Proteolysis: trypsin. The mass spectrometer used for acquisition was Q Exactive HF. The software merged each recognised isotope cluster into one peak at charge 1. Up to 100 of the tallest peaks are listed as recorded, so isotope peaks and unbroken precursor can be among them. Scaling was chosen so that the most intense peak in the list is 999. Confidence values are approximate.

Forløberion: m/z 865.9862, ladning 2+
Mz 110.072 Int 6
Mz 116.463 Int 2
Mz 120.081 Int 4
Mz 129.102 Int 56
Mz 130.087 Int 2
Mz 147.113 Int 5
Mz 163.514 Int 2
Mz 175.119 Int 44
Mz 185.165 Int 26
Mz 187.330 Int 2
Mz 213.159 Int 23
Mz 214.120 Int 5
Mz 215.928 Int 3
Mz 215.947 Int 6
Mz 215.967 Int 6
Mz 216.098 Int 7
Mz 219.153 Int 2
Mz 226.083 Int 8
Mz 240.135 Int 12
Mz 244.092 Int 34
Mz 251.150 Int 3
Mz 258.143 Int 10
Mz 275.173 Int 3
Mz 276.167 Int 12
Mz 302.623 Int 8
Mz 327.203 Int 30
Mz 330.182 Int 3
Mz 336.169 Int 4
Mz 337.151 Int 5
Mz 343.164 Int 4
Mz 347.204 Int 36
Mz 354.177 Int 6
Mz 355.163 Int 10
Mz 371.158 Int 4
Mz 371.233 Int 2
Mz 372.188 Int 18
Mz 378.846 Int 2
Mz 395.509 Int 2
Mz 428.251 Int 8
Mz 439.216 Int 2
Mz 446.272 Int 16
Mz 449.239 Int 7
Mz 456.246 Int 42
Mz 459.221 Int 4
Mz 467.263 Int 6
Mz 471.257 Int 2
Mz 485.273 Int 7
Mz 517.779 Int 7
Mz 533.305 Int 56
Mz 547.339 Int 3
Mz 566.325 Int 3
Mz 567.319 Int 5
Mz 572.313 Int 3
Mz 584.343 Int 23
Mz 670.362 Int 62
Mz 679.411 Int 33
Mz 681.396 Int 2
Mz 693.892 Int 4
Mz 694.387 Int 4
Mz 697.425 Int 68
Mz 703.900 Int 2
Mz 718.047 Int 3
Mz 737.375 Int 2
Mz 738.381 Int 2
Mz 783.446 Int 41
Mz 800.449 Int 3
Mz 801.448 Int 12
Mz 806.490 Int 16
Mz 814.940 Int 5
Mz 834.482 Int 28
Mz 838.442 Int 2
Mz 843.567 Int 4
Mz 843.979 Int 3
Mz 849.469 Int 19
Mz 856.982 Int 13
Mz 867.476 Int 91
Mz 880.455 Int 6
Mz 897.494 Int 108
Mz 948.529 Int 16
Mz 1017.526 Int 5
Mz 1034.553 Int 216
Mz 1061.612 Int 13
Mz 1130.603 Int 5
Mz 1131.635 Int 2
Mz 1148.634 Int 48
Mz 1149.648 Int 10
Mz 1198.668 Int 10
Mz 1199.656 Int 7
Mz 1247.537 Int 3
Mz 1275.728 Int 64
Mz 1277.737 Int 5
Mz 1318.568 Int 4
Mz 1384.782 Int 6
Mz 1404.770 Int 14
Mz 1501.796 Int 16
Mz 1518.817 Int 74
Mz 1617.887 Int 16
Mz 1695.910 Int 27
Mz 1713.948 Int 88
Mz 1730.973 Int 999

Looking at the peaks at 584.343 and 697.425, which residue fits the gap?
Measured gap 113.082 versus residue mass 113.084: a match to leucine or isoleucine (L/I).

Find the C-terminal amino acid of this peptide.
Arginine, symbol R.

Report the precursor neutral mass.
From (m/z − 1.00728) × 2 we get 1729.958 Da.

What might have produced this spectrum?
- LVNEKLHNLHSVATR	99%

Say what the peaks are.
1730.97 (precursor), 1034.55 (y_9), 897.49 (y_8), 1518.82 (y_13), 697.43 (b_6), 1275.73 (y_11), 670.36 (y_6), 533.31 (y_5), 175.12 (y_1), 456.25 (b_4), 783.45 (y_7), 347.20 (y_3), 244.09 (int. NE), 679.41 (b_6-H2O), 327.20 (b_3), 834.48 (b_7), 185.17 (a_2), 213.16 (b_2), 584.34 (b_5), 372.19 (int. NEK), 948.53 (b_8), 446.27 (y_4), 1501.80 (y_13-NH3), 806.49 (a_7), 1617.89 (y_14), 1404.77 (y_12), 856.98 (precursor-H2O²⁺), 1061.61 (b_9), 276.17 (y_2), 240.14 (int. EK-H2O), 1198.67 (b_10), 258.14 (int. EK), 428.25 (a_4), 226.08 (int. NE-H2O), 216.10 (int. NE-CO), 517.78 (y_9²⁺), 485.27 (int. NEKL), 110.07 (immonium H), 1384.78 (b_12), 354.18 (int. NEK-H2O), 1017.53 (y_9-NH3), 214.12 (int. VN), 567.32 (b_5-NH3), 1130.60 (y_10-NH3), 343.16 (int. VNE), 566.33 (b_5-H2O), 251.15 (int. LH), 439.22 (b_4-NH3), 471.26 (int. VNEK)

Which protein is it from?
Ferritin (LOC100837024, I1IV67), residues 182 to 196.